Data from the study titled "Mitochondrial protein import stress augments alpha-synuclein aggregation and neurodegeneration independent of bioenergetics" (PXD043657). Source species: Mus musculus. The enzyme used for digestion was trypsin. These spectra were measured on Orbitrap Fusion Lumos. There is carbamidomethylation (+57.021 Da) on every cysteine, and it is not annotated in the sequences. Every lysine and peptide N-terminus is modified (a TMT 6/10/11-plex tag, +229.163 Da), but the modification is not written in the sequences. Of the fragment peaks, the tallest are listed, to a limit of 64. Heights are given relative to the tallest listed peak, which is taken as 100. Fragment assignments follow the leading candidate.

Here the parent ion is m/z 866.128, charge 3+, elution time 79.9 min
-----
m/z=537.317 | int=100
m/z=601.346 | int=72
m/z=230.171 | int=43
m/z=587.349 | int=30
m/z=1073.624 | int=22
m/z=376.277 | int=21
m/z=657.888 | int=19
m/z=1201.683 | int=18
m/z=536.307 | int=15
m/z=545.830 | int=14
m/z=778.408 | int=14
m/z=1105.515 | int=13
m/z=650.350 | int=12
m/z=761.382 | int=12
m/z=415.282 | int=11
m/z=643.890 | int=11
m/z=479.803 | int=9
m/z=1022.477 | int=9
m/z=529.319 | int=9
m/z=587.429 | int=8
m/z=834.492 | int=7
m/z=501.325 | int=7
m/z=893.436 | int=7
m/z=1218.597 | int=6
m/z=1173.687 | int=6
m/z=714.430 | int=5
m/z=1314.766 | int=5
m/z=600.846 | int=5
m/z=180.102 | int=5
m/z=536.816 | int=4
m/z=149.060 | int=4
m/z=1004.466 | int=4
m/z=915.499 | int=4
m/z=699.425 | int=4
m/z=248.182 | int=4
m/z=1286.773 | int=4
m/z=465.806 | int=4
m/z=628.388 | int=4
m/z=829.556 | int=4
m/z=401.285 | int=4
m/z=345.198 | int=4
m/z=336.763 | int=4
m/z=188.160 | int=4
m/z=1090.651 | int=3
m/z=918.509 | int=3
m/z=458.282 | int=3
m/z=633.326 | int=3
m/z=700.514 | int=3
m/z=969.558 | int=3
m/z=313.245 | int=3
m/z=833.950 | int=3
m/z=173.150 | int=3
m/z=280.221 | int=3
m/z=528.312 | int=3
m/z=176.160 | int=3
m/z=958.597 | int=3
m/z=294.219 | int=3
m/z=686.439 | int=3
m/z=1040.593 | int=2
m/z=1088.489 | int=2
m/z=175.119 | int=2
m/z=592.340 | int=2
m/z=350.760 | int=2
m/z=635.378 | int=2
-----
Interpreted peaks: 376.277 is y1 +K | 536.307 is y2 +C | 650.350 is y3 +N | 778.408 is y4 +Q | 893.436 is y5 +D | 1022.477 is y6 +E | 587.429 is b1 +K | 294.219 is b1^2 | 700.514 is b2 +L | 350.760 is b2^2 | 829.556 is b3 +E | 415.282 is b3^2 | 958.597 is b4 +E | 479.803 is b4^2 | 1073.624 is b5 +D | 537.317 is b5^2 | 1201.683 is b6 +Q | 601.346 is b6^2 | 1314.766 is b7 +I | 657.888 is b7^2 | 714.430 is b8^2 +I | 633.326 is y3-17 | 761.382 is y4-17 | 1004.466 is y6-18 | 1105.515 is y7-64 | 1218.597 is y8-64 | 528.312 is b5-18^2 | 592.340 is b6-18^2 | 1173.687 is a6 | 1286.773 is a7 | 230.171 is intact tag
Best hit: KLEEDQIIM(ox)EDQNCK, high
PTMs: oxidation on M9
Formula: C101[13C]12H189N24[15N]3O37S2
Bonds covered: 14 of 14
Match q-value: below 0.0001
Source protein: Myosin-9 (Myh9, Q8VDD5)
Protein positions: 975-989
Organism: Mus musculus
Observed mass: 2595.362 Da
Order taken from the database: none